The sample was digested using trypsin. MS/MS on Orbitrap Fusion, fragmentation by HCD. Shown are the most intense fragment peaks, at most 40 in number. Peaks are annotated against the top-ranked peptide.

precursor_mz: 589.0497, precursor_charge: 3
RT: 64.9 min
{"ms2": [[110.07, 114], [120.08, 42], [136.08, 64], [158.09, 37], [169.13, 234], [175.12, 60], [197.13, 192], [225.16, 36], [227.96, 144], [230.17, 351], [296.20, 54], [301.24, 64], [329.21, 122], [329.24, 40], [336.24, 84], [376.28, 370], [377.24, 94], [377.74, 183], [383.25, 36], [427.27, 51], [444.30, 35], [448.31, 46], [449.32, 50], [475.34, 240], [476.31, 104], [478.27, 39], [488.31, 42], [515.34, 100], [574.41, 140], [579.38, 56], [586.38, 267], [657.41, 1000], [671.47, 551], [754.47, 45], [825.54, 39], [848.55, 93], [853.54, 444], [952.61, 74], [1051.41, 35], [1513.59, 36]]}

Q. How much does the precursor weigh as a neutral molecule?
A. Neutral mass = 3 × (m/z − 1.00728) = 1764.127 Da.

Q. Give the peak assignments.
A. y1 +K[TMT6plex] = 376.28, y2 +V = 475.34, y3 +V = 574.41, y4 +P = 671.47, y4(2+) = 336.24, b2 +[TMT6plex]-TL = 444.30, b3 +A = 515.34, b4 +A = 586.38, b5 +A = 657.41, b6 +P = 754.47, b7 +V = 853.54, b8 +V = 952.61, a7 = 825.54, internal-PV-CO = 169.13, internal-PV = 197.13, internal-PVV = 296.20, cleaved tag = 230.17

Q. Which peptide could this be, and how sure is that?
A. [TMT6plex]-TLAAAPVVAAPVVK[TMT6plex] [99%]

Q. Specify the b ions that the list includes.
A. b2, b3, b4, b5, b6, b7 and b8.